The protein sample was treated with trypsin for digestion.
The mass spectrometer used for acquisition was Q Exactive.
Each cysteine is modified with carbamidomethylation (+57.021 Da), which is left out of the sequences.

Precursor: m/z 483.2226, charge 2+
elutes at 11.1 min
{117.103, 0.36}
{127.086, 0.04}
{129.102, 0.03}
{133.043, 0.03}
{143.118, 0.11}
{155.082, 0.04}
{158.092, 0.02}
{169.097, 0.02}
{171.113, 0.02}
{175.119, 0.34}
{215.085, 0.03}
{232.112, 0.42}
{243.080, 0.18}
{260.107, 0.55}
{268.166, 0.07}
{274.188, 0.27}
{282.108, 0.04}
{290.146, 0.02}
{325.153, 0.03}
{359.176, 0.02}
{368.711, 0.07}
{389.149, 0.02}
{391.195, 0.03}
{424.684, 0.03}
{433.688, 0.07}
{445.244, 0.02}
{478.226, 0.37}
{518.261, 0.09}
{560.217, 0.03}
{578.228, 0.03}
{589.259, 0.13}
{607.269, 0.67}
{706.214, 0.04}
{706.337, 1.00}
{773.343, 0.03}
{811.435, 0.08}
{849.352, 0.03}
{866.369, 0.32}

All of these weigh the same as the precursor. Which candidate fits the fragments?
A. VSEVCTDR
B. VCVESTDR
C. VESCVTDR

B, i.e. VCVESTDR. Number of matched b and y ions: 5 for A, 10 for B and 5 for C.

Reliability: 0.99
Peak labels:
133.04: Imm-C(cam)
158.09: y1-NH3
175.12: y1
232.11: a2
260.11: b2
290.15: y2
359.18: b3
389.15: internal-CVE
391.20: y3
424.68: y7-H2O 2+
433.69: y7 2+
478.23: y4
589.26: y5-H2O
607.27: y5
706.34: y6
866.37: y7